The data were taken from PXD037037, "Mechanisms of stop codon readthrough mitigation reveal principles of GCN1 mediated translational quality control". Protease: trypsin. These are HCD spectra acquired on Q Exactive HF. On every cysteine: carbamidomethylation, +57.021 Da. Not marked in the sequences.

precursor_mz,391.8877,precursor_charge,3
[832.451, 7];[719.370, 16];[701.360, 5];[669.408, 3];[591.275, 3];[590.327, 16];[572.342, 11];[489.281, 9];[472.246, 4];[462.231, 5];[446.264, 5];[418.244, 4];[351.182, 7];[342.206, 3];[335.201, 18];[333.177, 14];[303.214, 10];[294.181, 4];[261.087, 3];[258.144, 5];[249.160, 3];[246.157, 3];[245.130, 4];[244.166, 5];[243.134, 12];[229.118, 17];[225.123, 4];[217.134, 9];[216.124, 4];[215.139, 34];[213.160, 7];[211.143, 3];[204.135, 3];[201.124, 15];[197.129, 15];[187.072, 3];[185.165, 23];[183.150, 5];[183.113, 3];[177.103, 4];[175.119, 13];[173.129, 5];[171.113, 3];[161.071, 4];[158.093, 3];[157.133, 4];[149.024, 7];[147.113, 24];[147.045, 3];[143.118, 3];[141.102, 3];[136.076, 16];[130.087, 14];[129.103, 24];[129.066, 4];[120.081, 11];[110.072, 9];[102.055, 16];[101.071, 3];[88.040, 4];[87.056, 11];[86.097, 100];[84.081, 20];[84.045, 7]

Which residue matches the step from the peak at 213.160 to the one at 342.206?
Subtraction gives 129.046, which matches the residue mass of glutamate (E) (129.043).

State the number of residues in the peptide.
The peptide is 10 residues long.

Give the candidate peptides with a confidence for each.
IVEIETADRK
P(correct): 99%
Alternative assignments: none

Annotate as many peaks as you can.
| m/z | ion |
|---|---|
| 147.113 | y1 |
| 303.214 | y2 |
| 418.244 | y3 |
| 489.281 | y4 |
| 590.327 | y5 |
| 719.370 | y6 |
| 832.451 | y7 |
| 213.160 | b2 |
| 342.206 | b3 |
| 129.103 | y1-H2O |
| 130.087 | y1-NH3 |
| 472.246 | y4-NH3 |
| 701.360 | y6-H2O |
| 351.182 | y6-H2O^2 |
| 185.165 | a2 |
| 84.045 | imm E-H2O |
| 84.081 | imm K-NH3 |
| 86.097 | imm L/I |
| 88.040 | imm D |
| 102.055 | imm E |

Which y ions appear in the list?
y1, y2, y3, y4, y5, y6 and y7.

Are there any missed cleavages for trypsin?
Total missed: 1 (after R9).

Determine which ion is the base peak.
The peak at m/z 86.097 is imm L/I: the immonium ion of leucine or isoleucine.